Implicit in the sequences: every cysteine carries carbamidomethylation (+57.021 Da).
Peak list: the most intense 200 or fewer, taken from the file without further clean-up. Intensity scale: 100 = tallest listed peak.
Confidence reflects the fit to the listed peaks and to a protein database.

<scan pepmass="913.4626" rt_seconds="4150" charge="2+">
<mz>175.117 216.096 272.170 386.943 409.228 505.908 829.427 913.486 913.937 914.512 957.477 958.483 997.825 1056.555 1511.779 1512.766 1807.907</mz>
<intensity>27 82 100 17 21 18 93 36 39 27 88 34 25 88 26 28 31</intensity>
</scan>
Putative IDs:
  TNVGGNNLVQGSYLHPR, probable, 90%
Modified residues: none | Bond coverage: 7 of 16 | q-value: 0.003 | Neutral mass: 1824.911 Da | Stretches of unproven order: T1-N2, V3-L8, G11-L14
Annotation:
y_1	175.12
b_2	216.10
y_2	272.17
y_3	409.23
y_7	829.43
y_8	957.48
y_8 iso1	958.48
y_9	1056.56

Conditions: The peptides result from digestion with trypsin. Spectra were recorded on Q Exactive using HCD fragmentation.